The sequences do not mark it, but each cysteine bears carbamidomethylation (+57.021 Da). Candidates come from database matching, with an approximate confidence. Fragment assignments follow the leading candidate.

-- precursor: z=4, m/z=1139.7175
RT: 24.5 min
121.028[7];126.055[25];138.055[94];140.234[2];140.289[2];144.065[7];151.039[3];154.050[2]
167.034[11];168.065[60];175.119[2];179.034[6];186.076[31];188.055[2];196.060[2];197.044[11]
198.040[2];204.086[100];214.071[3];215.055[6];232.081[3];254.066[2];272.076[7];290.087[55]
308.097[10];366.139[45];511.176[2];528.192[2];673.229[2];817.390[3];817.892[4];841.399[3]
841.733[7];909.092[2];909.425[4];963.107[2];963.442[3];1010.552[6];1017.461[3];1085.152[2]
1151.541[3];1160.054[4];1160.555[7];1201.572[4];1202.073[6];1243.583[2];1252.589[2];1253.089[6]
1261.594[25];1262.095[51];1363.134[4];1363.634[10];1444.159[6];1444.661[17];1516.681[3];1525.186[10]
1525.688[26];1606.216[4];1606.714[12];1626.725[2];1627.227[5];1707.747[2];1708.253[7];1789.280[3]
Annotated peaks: no ion series assigned
Proposed sequence: none found

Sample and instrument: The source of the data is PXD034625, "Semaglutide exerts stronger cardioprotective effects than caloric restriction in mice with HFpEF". The specimen is from Mus musculus. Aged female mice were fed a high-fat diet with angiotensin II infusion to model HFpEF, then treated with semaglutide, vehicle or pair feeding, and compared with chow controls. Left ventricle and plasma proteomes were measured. Conditions of this sample: material: blood plasma. Digestion protease: trypsin. Fragmentation by HCD.